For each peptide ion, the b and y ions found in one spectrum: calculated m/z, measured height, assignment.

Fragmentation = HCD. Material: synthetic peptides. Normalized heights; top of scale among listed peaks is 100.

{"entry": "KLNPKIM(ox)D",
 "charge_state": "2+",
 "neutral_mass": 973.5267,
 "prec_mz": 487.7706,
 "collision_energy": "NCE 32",
 "m_z": [134.045, 242.186, 281.080, 347.734, 356.229, 394.164, 421.252, 453.282, 522.259, 581.377, 619.312, 694.461, 733.355, 846.439],
 "height": [3, 13, 27, 3, 16, 17, 4, 33, 19, 11, 100, 9, 59, 24],
 "assignment": ["y1", "b2", "y2", "b6^2+", "b3", "y3", "b7^2+", "b4", "y4", "b5", "y5", "b6", "y6", "y7"]}

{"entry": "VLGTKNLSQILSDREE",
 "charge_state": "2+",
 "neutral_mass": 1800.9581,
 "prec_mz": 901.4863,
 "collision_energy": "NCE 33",
 "m_z": [148.060, 213.160, 270.181, 277.103, 371.229, 433.204, 499.324, 548.231, 613.367, 635.263, 716.376, 726.451, 748.347, 763.438, 766.899, 795.410, 813.483, 827.960, 851.952, 861.431, 941.541, 989.490, 1054.625, 1076.522, 1167.710, 1189.606, 1303.649, 1369.769, 1431.744, 1532.792, 1589.813],
 "height": [1, 32, 17, 1, 13, 49, 7, 11, 20, 47, 24, 17, 50, 4, 12, 40, 5, 5, 29, 34, 5, 28, 6, 100, 4, 51, 92, 2, 20, 4, 21],
 "assignment": ["y1", "b2", "b3", "y2", "b4", "y3", "b5", "y4", "b6", "y5", "y12^2+", "b7", "y6", "b14^2+", "y13^2+", "y14^2+", "b8", "b15^2+", "y15^2+", "y7", "b9", "y8", "b10", "y9", "b11", "y10", "y11", "b13", "y12", "y13", "y14"]}

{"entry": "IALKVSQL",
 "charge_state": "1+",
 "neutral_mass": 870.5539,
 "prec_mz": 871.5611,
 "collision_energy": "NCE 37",
 "m_z": [185.128, 260.160, 298.213, 347.193, 426.307, 525.376, 574.356, 612.408, 687.440, 740.466, 758.477],
 "height": [100, 4, 27, 4, 13, 56, 13, 9, 3, 2, 3],
 "assignment": ["b2", "y2", "b3", "y3", "b4", "b5", "y5", "b6", "y6", "b7", "y7"]}

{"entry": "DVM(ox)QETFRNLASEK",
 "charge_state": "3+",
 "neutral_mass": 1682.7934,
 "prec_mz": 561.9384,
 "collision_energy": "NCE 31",
 "m_z": [147.113, 215.103, 276.155, 362.138, 363.187, 409.230, 434.225, 482.764, 533.288, 547.309, 597.809, 661.352, 661.839, 735.356, 784.891, 964.521, 1065.569],
 "height": [15, 24, 5, 9, 11, 3, 8, 4, 22, 2, 22, 3, 61, 100, 1, 1, 3],
 "assignment": ["y1", "b2", "y2", "b3", "y3", "y7^2+", "y4", "y8^2+", "y9^2+", "y5", "y10^2+", "y6", "y11^2+", "y12^2+", "y13^2+", "y8", "y9"]}

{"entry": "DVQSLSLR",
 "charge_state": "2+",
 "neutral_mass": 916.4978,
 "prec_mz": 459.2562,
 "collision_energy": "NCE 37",
 "m_z": [175.119, 215.103, 244.663, 288.203, 343.161, 375.235, 430.193, 488.319, 575.351, 703.410],
 "height": [39, 22, 2, 18, 4, 52, 1, 31, 100, 90],
 "assignment": ["y1", "b2", "y4^2+", "y2", "b3", "y3", "b4", "y4", "y5", "y6"]}

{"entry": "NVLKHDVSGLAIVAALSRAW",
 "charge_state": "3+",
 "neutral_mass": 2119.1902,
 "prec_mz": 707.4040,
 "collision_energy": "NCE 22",
 "m_z": [205.097, 276.134, 432.235, 519.267, 567.817, 624.359, 632.352, 673.893, 703.389, 707.383, 709.412, 744.930, 774.426, 801.472, 844.988, 873.494, 923.039, 958.557],
 "height": [5, 1, 2, 3, 5, 7, 3, 6, 4, 100, 6, 4, 5, 2, 1, 3, 2, 5],
 "assignment": ["y1", "y2", "y3", "y4", "b11^2+", "b12^2+", "y5", "b13^2+", "y6", "b6", "b14^2+", "b15^2+", "y7", "b16^2+", "b17^2+", "y8", "b18^2+", "b19^2+"]}

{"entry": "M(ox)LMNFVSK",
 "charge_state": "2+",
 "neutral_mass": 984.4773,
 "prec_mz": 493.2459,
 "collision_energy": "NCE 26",
 "m_z": [147.113, 234.145, 261.127, 333.213, 363.186, 392.167, 480.282, 506.210, 594.325, 653.279, 725.365, 752.347, 838.449],
 "height": [12, 37, 25, 9, 2, 13, 9, 3, 34, 7, 100, 2, 20],
 "assignment": ["y1", "y2", "b2", "y3", "y6^2+", "b3", "y4", "b4", "y5", "b5", "y6", "b6", "y7"]}

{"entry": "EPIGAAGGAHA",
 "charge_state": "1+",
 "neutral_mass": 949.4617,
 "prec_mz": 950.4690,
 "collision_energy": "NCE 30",
 "m_z": [227.114, 298.151, 355.172, 412.194, 483.231, 539.282, 554.268, 611.290, 653.325, 724.362, 821.426, 861.421],
 "height": [100, 24, 31, 81, 51, 12, 12, 68, 12, 45, 38, 43],
 "assignment": ["y2", "y3", "y4", "y5", "y6", "b6", "y7", "y8", "b8", "b9", "y10", "b10"]}

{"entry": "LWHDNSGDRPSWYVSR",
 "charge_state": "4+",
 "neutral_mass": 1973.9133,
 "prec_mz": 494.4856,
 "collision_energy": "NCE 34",
 "m_z": [175.119, 181.113, 219.118, 262.151, 262.645, 276.632, 300.171, 333.653, 361.219, 437.230, 447.727, 524.283, 525.778, 541.244, 552.257, 559.257, 571.930, 583.291, 611.802, 621.284, 633.286, 655.318, 666.299, 710.362, 712.339, 726.326, 753.331, 769.853, 797.394, 807.858, 838.382, 894.447, 1081.481, 1178.534, 1265.566],
 "height": [34, 3, 1, 57, 5, 3, 6, 2, 100, 17, 4, 61, 29, 3, 9, 68, 2, 13, 54, 21, 17, 33, 3, 5, 46, 8, 2, 70, 4, 2, 15, 19, 1, 1, 1],
 "assignment": ["y1", "y3^2+", "b3^2+", "y2", "y4^2+", "b4^2+", "b2", "b5^2+", "y3", "b3", "y7^2+", "y4", "y8^2+", "b9^2+", "b4", "y14^3+", "b14^3+", "y9^2+", "y10^2+", "y15^3+", "b11^2+", "y11^2+", "b5", "y5", "y12^2+", "b12^2+", "b6", "y13^2+", "y6", "b13^2+", "y14^2+", "y7", "b9", "b10", "b11"]}

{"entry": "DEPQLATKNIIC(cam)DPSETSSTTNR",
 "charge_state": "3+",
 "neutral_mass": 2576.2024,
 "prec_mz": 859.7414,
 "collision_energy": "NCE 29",
 "m_z": [175.119, 245.077, 390.210, 470.188, 491.257, 499.251, 540.252, 555.793, 578.289, 583.272, 597.765, 654.309, 665.321, 734.323, 755.357, 766.369, 895.412, 911.934, 962.457, 982.444, 997.495, 997.976, 1054.518, 1079.496, 1110.579, 1118.547, 1167.074, 1194.523, 1223.663, 1354.554, 1467.638, 1498.721],
 "height": [2, 9, 7, 7, 10, 8, 61, 11, 17, 18, 5, 7, 28, 6, 4, 45, 21, 5, 11, 25, 20, 20, 14, 100, 27, 4, 9, 30, 11, 38, 6, 12],
 "assignment": ["y1", "b2", "y3", "b4", "y4", "b9^2+", "y10^2+", "b10^2+", "y5", "b5", "y11^2+", "b6", "y6", "y13^2+", "b7", "y7", "y8", "y16^2+", "y17^2+", "y9", "b9", "y18^2+", "y19^2+", "y10", "b10", "y20^2+", "y21^2+", "y11", "b11", "y12", "y13", "b13"]}

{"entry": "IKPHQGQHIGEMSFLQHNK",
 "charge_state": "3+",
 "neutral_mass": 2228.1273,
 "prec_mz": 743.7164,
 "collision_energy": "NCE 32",
 "m_z": [147.113, 242.186, 261.156, 393.716, 398.215, 437.233, 463.751, 520.293, 526.273, 595.785, 613.325, 639.357, 652.327, 720.856, 722.362, 786.426, 789.437, 813.396, 873.458, 877.426, 926.495, 945.955, 994.481, 1004.498, 1133.541, 1190.562, 1303.646, 1440.705, 1625.785],
 "height": [7, 21, 32, 3, 48, 7, 18, 7, 18, 4, 10, 16, 10, 4, 3, 16, 4, 13, 26, 18, 10, 22, 100, 17, 11, 67, 16, 8, 4],
 "assignment": ["y1", "b2", "y2", "y6^2+", "y3", "y7^2+", "b8^2+", "b9^2+", "y4", "y10^2+", "b11^2+", "y5", "y11^2+", "y12^2+", "b13^2+", "y6", "b7", "y14^2+", "y7", "y15^2+", "b8", "y16^2+", "y17^2+", "y8", "y9", "y10", "y11", "y12", "y14"]}

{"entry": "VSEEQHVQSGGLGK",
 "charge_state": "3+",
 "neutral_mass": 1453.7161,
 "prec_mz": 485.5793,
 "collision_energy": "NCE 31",
 "m_z": [147.113, 159.113, 187.108, 204.134, 317.218, 374.240, 431.261, 441.743, 505.773, 518.293, 570.294, 626.302, 634.815, 646.352, 678.331, 710.310, 745.420, 882.479, 1010.538, 1139.580],
 "height": [8, 18, 15, 20, 4, 3, 6, 10, 5, 15, 13, 12, 24, 19, 100, 9, 17, 15, 3, 2],
 "assignment": ["y1", "y3^2+", "b2", "y2", "y3", "y4", "y5", "y9^2+", "y10^2+", "y6", "y11^2+", "b12^2+", "y12^2+", "y7", "y13^2+", "b6", "y8", "y9", "y10", "y11"]}

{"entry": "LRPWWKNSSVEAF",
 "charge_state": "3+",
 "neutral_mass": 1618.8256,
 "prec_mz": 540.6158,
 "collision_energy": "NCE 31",
 "m_z": [166.086, 237.123, 270.192, 491.275, 534.791, 553.325, 578.307, 627.841, 692.362, 727.881, 739.404, 753.878, 867.499, 981.542, 1155.606],
 "height": [100, 35, 47, 5, 5, 15, 9, 10, 22, 14, 25, 2, 4, 2, 2],
 "assignment": ["y1", "y2", "b2", "b7^2+", "b8^2+", "b4", "b9^2+", "b10^2+", "b11^2+", "b12^2+", "b5", "y12^2+", "b6", "b7", "b9"]}